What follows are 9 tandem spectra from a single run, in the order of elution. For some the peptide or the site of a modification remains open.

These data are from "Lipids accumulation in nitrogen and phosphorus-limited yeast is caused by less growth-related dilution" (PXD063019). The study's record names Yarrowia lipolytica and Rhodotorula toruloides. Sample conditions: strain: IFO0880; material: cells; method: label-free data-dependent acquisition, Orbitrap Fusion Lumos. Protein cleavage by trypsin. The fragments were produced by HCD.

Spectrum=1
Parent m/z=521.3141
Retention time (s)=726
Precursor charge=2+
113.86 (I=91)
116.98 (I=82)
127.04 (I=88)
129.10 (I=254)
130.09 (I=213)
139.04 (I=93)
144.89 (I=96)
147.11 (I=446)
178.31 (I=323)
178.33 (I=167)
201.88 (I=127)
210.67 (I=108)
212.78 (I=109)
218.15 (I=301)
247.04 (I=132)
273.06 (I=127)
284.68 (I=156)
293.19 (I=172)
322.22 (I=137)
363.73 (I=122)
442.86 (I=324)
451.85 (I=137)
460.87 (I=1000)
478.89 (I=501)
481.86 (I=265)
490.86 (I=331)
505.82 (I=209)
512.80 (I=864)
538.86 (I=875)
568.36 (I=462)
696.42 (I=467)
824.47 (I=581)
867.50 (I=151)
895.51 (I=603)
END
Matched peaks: none
Likeliest peptide: not identified

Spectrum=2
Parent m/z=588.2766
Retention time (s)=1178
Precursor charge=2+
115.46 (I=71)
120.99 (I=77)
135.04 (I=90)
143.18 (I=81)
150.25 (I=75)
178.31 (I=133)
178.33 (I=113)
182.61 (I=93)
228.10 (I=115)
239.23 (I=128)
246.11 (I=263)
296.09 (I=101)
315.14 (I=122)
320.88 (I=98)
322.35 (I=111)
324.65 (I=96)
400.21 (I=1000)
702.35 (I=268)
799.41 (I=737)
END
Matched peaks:
y8 702.35
y9 799.41
y9++ 400.21
b3 246.11
b3-H2O 228.10
Likeliest peptide: SGTMPPGATGGSR
Probability: 90%
Elemental formula: C46H78N16O18S | Precursor mass error: -1.2 ppm | Bond coverage: 3 of 12

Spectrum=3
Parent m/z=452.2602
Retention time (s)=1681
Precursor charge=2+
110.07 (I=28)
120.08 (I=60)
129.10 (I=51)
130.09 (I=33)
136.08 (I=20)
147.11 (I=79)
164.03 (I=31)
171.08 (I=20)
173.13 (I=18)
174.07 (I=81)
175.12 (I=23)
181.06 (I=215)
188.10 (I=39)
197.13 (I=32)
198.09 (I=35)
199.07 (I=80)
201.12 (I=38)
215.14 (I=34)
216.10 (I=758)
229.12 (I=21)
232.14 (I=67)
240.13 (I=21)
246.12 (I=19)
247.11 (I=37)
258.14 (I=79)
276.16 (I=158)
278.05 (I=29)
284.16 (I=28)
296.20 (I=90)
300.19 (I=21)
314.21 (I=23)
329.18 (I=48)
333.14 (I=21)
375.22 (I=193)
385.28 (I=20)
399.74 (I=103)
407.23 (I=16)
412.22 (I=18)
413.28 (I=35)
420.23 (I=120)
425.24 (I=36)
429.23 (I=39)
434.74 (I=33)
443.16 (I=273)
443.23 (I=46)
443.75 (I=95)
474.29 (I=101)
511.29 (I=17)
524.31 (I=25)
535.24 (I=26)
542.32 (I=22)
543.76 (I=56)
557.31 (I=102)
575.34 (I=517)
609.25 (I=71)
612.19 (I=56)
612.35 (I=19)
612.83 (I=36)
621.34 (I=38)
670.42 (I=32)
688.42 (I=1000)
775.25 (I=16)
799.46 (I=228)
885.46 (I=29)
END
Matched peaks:
y1 147.11
y2 276.16
y3 375.22
y4 474.29
y5 575.34
y6 688.42
b2 216.10
b3 329.18
y1-H2O 129.10
y1-NH3 130.09
y2-H2O 258.14
y6-H2O 670.42
y7-NH3 799.46
y7-H2O++ 399.74
b2-H2O 198.09
b2-NH3 199.07
b4-H2O 412.22
b5-H2O 511.29
a2 188.10
precursor-NH3++ 443.75
internal-TV-CO 173.13
internal-IT-H2O 197.13
internal-TV 201.12
internal-IT 215.14
internal-VE 229.12
internal-ITV-H2O 296.20
internal-TVV 300.19
internal-ITV 314.21
internal-ITVV 413.28
internal-TVVE 429.23
Likeliest peptide: SQITVVEK
Probability: 98%
Elemental formula: C39H70N10O14 | Precursor mass error: -1.6 ppm | Bond coverage: 6 of 7

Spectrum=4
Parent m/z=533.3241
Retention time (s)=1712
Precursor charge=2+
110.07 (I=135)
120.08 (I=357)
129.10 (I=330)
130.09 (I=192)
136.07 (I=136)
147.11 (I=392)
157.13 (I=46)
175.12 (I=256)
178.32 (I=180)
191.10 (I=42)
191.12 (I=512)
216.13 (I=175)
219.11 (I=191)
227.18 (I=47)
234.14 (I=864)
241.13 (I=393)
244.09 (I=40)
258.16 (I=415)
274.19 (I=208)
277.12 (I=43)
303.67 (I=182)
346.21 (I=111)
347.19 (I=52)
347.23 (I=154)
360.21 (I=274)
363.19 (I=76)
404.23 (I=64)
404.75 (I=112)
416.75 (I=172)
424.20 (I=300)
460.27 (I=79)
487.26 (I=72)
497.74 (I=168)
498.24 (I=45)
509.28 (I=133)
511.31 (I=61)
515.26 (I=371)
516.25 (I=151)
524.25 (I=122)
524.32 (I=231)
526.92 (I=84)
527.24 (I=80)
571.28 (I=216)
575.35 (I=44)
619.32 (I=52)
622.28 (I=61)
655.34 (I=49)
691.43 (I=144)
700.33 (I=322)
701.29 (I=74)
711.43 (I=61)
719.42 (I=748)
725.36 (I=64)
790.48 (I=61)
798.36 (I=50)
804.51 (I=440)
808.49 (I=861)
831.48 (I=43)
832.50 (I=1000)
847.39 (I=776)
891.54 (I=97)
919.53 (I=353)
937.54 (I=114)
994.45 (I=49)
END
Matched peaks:
y1 147.11
y2 234.14
y3 347.23
y7 711.43
y8 808.49
y8++ 404.75
b2 258.16
b5 509.28
b6++ 303.67
b7 719.42
b7++ 360.21
b8 832.50
b8++ 416.75
b9 919.53
b9++ 460.27
y1-H2O 129.10
y1-NH3 130.09
y2-H2O 216.13
y8-H2O 790.48
b2-NH3 241.13
a7 691.43
a8 804.51
a9 891.54
precursor-H2O++ 524.32
internal-LI 227.18
Likeliest peptide: TRPPGPLISK
Probability: 95%
Elemental formula: C48H84N14O13 | Precursor mass error: -0.5 ppm | Bond coverage: 7 of 9

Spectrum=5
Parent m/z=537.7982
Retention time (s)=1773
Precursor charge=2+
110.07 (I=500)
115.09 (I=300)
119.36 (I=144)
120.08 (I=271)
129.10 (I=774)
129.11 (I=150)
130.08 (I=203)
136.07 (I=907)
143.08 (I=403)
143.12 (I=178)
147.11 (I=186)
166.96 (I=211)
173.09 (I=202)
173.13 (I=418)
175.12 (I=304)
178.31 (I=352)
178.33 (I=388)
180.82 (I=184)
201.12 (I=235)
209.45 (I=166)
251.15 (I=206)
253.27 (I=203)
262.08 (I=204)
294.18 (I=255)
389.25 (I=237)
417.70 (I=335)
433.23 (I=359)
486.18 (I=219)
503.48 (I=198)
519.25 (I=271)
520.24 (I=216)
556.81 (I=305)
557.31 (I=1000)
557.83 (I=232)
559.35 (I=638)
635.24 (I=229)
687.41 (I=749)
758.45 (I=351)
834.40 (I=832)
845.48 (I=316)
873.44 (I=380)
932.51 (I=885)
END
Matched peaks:
y1 175.12
y3 389.25
y5 559.35
y6 687.41
y7 758.45
y8 845.48
y9 932.51
b2 143.08
a2 115.09
Likeliest peptide: AASSAQAVLTR
Probability: 99%
Elemental formula: C44H79N15O16 | Precursor mass error: -1.0 ppm | Bond coverage: 7 of 10

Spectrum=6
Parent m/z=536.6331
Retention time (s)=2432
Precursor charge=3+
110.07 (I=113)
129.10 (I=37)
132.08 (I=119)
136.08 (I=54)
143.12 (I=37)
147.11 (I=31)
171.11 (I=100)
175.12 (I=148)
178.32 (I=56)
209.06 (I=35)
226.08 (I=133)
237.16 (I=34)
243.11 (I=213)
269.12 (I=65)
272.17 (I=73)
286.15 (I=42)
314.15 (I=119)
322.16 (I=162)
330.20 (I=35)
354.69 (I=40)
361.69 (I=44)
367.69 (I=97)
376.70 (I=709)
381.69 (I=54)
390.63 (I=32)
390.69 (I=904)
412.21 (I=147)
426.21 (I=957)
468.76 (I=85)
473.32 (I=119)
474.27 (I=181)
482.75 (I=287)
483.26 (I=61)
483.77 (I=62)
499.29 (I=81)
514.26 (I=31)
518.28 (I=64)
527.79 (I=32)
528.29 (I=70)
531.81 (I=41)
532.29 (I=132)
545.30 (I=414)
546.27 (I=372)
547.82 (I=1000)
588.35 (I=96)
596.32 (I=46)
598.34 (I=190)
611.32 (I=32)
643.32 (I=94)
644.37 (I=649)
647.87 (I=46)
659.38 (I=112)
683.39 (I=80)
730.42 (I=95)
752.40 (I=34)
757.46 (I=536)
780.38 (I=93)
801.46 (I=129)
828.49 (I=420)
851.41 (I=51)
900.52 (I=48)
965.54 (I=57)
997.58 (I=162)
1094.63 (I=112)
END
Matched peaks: none
Likeliest peptide: not identified
Several fragments fit a peptide of similar m/z: ERPYPHAIVAGIER, 3+, precursor 536.63. Ions: y1 175.12, b2 286.15, y4 474.27, y5 545.30, b4 546.27, b5 643.32, y6 644.37, y7 757.46, b6 780.38, y8 828.49

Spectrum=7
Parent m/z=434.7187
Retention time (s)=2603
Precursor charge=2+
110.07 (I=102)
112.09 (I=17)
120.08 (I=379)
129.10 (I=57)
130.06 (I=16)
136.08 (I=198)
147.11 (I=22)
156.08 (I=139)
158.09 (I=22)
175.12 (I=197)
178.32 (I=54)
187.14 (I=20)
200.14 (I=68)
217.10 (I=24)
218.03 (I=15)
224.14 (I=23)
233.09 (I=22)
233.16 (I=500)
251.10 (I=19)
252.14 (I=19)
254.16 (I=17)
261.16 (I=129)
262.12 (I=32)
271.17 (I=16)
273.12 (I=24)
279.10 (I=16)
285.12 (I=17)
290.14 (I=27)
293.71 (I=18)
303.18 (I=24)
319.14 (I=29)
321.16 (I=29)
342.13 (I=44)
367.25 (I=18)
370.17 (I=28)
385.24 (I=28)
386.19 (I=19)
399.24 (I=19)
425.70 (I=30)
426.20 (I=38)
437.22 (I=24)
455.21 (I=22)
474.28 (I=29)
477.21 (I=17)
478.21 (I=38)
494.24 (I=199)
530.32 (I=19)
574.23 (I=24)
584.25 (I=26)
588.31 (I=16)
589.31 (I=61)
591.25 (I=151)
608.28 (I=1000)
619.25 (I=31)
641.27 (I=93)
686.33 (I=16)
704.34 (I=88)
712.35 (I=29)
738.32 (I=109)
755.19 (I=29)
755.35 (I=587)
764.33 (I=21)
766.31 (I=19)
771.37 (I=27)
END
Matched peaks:
y1 175.12
y2 290.14
y3 437.22
y4 494.24
y5 608.28
y6 755.35
b2 261.16
y1-NH3 158.09
y2-NH3 273.12
y4-NH3 477.21
y5-NH3 591.25
y6-NH3 738.32
a2 233.16
precursor-NH3++ 426.20
internal-FN 262.12
internal-FNG 319.14
immonium R-NH3 112.09
immonium F 120.08
Likeliest peptide: IFNGFDR
Probability: 98%
Elemental formula: C40H57N11O11 | Precursor mass error: -1.2 ppm | Bond coverage: 6 of 6

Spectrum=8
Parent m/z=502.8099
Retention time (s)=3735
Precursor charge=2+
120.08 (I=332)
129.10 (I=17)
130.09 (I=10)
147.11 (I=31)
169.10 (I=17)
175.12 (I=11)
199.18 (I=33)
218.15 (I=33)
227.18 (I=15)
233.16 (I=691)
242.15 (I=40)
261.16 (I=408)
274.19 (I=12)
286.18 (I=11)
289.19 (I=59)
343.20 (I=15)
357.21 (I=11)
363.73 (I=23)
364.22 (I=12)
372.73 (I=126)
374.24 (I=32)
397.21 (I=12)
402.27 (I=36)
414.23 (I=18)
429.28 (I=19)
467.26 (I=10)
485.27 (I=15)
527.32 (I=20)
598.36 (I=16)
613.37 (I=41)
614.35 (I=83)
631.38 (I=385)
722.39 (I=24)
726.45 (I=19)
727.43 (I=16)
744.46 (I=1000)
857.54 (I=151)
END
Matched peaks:
y1 147.11
y2 218.15
y3 289.19
y4 402.27
y6 631.38
y7 744.46
y7++ 372.73
y8 857.54
y8++ 429.28
b2 261.16
b3 374.24
y1-H2O 129.10
y1-NH3 130.09
y6-H2O 613.37
y6-NH3 614.35
y7-H2O 726.45
y7-NH3 727.43
y7-H2O++ 363.73
y7-NH3++ 364.22
b4-NH3 485.27
a2 233.16
internal-LI-CO 199.18
internal-LI 227.18
internal-IQ 242.15
internal-TLA 286.18
internal-IQT 343.20
internal-TLAA 357.21
internal-QTLA 414.23
immonium F 120.08
Likeliest peptide: FLIQTLAAK
Probability: 98%
Elemental formula: C48H81N11O12 | Precursor mass error: -1.4 ppm | Bond coverage: 7 of 8

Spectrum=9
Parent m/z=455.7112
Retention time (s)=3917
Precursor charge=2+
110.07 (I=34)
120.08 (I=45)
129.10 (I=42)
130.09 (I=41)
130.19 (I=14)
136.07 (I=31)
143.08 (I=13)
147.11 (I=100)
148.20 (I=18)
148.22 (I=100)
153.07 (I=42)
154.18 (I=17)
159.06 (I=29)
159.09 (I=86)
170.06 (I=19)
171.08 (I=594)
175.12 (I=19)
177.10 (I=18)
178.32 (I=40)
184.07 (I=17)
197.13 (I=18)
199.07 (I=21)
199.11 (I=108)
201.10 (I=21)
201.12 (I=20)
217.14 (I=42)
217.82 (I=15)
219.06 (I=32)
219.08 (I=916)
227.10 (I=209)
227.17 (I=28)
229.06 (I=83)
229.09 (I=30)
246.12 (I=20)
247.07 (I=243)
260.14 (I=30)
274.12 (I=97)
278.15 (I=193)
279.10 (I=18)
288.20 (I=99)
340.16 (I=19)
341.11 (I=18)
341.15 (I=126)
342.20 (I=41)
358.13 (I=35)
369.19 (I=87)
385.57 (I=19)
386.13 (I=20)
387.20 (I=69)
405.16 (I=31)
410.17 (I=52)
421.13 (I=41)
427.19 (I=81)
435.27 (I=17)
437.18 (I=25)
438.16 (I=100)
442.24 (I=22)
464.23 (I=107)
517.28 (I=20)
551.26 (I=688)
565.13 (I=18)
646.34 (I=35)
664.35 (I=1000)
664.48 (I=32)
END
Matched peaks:
y1 147.11
y2 278.15
y3 464.23
y4 551.26
y5 664.35
b2 247.07
y1-H2O 129.10
y1-NH3 130.09
y2-H2O 260.14
y5-H2O 646.34
b2-H2O 229.06
a2 219.08
internal-IS 201.12
internal-SW-CO 246.12
internal-SW 274.12
internal-ISW-H2O 369.19
internal-ISW 387.20
internal-SWM 405.16
immonium W 159.09
Likeliest peptide: DMISWMK
Probability: 90%
Elemental formula: C40H63N9O11S2 | Precursor mass error: -1.1 ppm | Bond coverage: 5 of 6